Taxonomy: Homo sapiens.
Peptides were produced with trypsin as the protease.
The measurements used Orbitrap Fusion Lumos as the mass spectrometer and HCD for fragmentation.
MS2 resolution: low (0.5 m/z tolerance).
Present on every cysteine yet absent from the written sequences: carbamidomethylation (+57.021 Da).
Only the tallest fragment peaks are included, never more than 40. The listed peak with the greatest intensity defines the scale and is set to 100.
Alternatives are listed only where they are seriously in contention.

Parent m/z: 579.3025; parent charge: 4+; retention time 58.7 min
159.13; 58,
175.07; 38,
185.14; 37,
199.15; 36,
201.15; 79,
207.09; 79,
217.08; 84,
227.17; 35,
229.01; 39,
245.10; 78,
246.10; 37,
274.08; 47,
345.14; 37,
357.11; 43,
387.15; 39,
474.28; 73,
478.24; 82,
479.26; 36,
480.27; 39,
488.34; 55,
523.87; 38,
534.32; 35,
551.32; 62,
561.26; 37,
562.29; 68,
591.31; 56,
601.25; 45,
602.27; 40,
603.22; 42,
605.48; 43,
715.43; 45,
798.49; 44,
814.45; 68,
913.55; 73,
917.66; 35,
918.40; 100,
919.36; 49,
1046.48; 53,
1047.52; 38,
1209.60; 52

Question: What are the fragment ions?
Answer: y(1) +R at 175.07; y(3) +WL at 474.28; y(4) +E at 603.22; y(7) +SDL at 918.40; y(8) +K at 1046.48; y(8)(2+) at 523.87; y(9) +Y at 1209.60; y(9)(2+) at 605.48; y(13)(2+) at 798.49; b(4) at 478.24; b(5) +L at 591.31; b(3)-H2O at 345.14; imm(W) at 159.13; y(7) iso1 at 919.36; y(8) iso1 at 1047.52

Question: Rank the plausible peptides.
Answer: KAYDLQSDAIYKSDLEWLR [90%]